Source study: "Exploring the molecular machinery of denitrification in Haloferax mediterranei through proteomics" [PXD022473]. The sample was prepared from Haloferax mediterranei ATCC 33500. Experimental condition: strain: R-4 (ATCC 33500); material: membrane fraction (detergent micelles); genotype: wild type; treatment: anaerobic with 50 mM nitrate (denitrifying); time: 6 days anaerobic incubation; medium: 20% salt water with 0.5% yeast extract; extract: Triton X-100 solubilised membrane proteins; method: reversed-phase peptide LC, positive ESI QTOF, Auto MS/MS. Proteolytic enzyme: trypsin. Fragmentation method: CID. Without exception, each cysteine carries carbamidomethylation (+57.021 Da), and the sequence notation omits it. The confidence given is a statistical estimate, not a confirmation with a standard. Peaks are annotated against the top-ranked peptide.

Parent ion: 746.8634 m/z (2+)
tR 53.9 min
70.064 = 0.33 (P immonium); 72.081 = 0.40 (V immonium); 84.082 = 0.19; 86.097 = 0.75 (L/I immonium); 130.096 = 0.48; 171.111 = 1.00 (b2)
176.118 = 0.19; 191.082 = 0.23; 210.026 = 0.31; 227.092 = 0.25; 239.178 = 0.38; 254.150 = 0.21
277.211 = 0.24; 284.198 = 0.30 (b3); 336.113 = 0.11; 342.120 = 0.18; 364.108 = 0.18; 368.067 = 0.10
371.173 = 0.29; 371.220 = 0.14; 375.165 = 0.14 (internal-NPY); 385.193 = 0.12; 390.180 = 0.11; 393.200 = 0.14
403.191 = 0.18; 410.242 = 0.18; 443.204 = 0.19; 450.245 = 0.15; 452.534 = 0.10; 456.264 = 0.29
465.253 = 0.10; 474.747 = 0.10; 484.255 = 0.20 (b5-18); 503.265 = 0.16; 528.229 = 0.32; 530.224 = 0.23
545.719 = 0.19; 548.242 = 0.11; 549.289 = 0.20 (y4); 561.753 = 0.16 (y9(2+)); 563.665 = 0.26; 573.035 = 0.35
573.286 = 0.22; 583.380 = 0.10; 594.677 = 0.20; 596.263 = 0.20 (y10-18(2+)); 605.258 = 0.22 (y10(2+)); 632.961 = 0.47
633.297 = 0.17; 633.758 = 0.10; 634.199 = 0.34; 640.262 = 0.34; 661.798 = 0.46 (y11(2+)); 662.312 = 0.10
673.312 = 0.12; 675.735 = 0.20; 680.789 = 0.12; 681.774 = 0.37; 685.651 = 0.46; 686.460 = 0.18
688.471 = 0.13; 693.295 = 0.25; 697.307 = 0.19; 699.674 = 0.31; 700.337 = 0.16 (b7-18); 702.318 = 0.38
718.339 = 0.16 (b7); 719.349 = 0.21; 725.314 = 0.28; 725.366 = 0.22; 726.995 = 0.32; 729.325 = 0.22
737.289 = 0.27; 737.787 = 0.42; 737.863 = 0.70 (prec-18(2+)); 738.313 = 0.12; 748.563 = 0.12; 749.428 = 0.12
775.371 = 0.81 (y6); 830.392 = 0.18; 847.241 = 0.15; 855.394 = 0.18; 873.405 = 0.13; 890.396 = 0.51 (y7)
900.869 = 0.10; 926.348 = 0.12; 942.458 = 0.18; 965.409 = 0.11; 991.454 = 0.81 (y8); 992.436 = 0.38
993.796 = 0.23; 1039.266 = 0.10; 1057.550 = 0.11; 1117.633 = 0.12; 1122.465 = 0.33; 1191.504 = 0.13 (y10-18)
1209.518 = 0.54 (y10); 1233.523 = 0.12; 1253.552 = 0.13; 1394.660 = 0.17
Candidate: VAISMTDPENPYR (confidence 99%)
PTMs: none
Error: +6.3 ppm
Cleavages seen: 7 of 12
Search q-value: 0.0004
Taxon: Haloferax mediterranei
Measured neutral mass: 1491.712 Da
Order not shown by the fragments: V1-A2, P8-E9, N10-R13